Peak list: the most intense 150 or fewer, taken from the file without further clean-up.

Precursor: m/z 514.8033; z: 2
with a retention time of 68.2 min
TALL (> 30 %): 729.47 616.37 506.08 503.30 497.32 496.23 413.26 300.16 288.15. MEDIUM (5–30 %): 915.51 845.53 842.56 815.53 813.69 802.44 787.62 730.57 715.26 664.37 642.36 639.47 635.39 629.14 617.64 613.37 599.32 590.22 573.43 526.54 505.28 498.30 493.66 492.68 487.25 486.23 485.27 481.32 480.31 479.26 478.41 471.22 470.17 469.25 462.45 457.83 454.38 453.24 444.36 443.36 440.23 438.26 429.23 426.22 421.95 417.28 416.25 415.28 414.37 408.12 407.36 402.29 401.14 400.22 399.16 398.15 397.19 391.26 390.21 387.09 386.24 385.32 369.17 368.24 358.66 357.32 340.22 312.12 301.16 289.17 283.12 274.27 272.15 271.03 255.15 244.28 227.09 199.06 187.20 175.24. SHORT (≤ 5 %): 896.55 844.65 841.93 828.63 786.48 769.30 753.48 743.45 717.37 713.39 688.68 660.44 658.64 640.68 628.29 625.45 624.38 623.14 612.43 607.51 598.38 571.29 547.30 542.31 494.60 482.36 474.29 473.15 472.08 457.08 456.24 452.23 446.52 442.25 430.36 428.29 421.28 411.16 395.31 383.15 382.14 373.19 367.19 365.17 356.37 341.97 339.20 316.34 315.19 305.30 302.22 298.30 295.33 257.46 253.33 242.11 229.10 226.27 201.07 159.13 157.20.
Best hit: DALILINEK, confident, 99%
Chemical formula: C46H81N11O15
Calculated monoisotopic mass: 1027.5914 Da
Explained intensity: 35%
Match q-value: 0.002
Termini: one end was not made by the enzyme
Order not shown by the fragments: D1-A2, E8-K9
Annotation: 616.37 is y5, 729.47 is y6, 413.26 is b4, 506.08 is p-H2O++, 300.16 is b3, 503.30 is y4, 272.15 is a3, 486.23 is y4-NH3, 390.21 is y3, 639.47 is b6, 842.56 is y7, 187.20 is b2, 485.27 is y4-H2O, 421.95 is y7++, 414.37 is b4 isotope, 730.57 is y6 isotope, 391.26 is y3 isotope, 753.48 is b7, 373.19 is y3-NH3, 598.38 is y5-H2O, 159.13 is a2

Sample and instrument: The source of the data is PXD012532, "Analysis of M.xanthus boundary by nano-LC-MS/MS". The sample was obtained from Myxococcus xanthus DK 1622. The sample: strain: DK1622; material: colony cells from interaction zone; medium: CTT agar (1.5%); pairing: wild type with wild type (non-boundary); genotype: wild type. The proteins had been digested by trypsin. Acquired on LTQ Orbitrap Velos with CID. Fragment masses are of low resolution, good to about 0.5 m/z.